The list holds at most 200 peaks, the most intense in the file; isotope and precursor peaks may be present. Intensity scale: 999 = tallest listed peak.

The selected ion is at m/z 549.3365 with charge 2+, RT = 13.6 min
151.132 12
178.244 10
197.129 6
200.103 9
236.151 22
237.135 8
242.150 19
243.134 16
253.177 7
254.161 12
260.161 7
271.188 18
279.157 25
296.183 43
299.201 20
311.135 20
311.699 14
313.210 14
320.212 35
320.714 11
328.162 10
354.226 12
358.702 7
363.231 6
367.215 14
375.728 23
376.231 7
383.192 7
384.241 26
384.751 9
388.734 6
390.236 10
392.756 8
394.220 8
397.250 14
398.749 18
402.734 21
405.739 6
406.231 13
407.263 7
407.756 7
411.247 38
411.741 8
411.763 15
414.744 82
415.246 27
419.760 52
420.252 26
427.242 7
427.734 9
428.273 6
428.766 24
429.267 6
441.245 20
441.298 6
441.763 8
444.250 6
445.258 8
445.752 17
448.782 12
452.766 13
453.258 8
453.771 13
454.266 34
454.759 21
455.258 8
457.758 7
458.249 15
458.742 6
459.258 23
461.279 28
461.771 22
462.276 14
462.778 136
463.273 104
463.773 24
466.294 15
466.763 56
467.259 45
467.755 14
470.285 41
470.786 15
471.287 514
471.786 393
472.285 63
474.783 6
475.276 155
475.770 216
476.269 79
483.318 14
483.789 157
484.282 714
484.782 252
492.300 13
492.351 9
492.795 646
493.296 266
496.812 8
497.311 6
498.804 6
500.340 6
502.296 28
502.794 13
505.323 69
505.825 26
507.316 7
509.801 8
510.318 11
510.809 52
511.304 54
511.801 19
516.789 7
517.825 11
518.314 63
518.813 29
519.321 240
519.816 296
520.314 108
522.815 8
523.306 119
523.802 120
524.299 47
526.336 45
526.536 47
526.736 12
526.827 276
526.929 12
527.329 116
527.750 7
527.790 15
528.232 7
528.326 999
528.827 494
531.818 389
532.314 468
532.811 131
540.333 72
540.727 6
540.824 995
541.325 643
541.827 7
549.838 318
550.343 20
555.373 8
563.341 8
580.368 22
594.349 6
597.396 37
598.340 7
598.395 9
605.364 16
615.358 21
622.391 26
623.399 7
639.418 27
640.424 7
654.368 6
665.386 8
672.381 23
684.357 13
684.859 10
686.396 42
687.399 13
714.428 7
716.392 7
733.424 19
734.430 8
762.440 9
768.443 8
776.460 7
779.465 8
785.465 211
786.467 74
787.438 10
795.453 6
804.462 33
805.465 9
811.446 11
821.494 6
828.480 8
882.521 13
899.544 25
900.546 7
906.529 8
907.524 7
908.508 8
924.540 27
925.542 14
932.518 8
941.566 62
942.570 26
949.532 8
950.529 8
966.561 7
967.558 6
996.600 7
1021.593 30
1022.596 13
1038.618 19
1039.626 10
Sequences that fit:
1) RRVARQAQL: very high
Chemical formula: C45H84N20O12
Matched intensity: 33%
Bonds covered: 8 of 8
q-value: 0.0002
Protein match: SH3 domain-binding protein 5 (SH3BP5, O60239)
Location: 105-113
Residues whose order the peaks leave open: none
Identified fragments: y2-H2O 242.150 | y2-NH3 243.134 | y2 260.161 | b2-NH3 296.183 | b5-NH3++ 311.699 | b2 313.210 | b5++ 320.212 | b5++ iso1 320.714 | int QAQ 328.162 | b6-NH3++ 375.728 | b6-NH3++ iso1 376.231 | b6++ 384.241 | b7-NH3++ 411.247 | b7++ 419.760 | int ARQA 427.242 | y4-H2O 441.245 | y4 459.258 | y8-NH3++ 462.778 | b4-NH3 466.294 | y8++ 471.287 | y8++ iso1 471.786 | y8++ iso2 472.285 | b8-H2O++ 474.783 | b8-NH3++ 475.276 | b4 483.318 | b8++ 483.789 | precursor-H2O++ 540.333 | precursor-NH3++ 540.824 | precursor-NH3++ iso1 541.325 | precursor-NH3++ iso2 541.827 | y5 615.358 | b5-NH3 622.391 | b5-NH3 iso1 623.399 | b5 639.418 | b5 iso1 640.424 | y6 686.396 | y6 iso1 687.399 | y7-NH3 768.443 | y7 785.465 | y7 iso1 786.467 | b7-NH3 821.494 | y8-NH3 924.540 | y8-NH3 iso1 925.542 | y8 941.566 | y8 iso1 942.570

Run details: The sample was sourced from Homo sapiens. Experimental condition: material: CD34-enriched hematopoietic progenitor cells from mobilized blood; clinical group: benign (no hematological malignancy); extract: HLA class I peptides (W6/32 immunoaffinity); method: nano-LC-MS/MS, Orbitrap Fusion Lumos, CID, positive. The workflow contained no protease digestion step. The data were collected using CID fragmentation.